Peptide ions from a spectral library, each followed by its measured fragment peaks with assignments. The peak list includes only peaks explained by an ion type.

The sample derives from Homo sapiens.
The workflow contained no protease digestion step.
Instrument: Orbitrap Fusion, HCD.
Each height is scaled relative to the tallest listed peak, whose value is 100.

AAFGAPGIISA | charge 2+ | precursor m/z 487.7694
86.096 / 94 <imm(L/I)>
90.055 / 12 <y1>
115.086 / 12 <a2>
120.081 / 37 <imm(F)>
143.081 / 11 <b2>
155.081 / 31 <internal PG>
159.076 / 9 <y2-H2O>
173.128 / 9 <internal IS-CO>
177.087 / 100 <y2>
201.123 / 13 <internal IS>
205.097 / 8 <internal FG>
268.166 / 28 <internal PGI>
276.134 / 11 <internal AFG>
290.171 / 13 <y3>
347.171 / 11 <b4>
373.187 / 8 <internal FGAP>
381.250 / 12 <internal PGII>
390.214 / 16 <a5>
418.209 / 30 <b5>
468.281 / 7 <internal PGIIS>
557.329 / 47 <y6>
572.282 / 8 <b7>
657.373 / 6 <a8>
685.367 / 38 <b8>
798.449 / 44 <b9>
885.481 / 6 <b10>
Estimated probability: 99%